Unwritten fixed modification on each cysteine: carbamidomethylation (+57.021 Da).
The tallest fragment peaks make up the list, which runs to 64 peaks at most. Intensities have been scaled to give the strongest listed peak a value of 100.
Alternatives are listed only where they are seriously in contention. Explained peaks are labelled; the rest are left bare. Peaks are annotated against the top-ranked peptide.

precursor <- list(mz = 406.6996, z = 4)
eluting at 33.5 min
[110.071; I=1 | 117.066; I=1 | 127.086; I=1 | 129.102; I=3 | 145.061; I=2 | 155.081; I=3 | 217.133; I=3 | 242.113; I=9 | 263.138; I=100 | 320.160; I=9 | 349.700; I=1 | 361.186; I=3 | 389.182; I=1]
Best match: none found
Precursor neutral mass: 1622.769 Da

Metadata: The specimen is from Bos taurus. Sample conditions: material: rod outer segment membranes. Cleaved with trypsin. Fragment spectra were generated by HCD and measured on Orbitrap Exploris 480.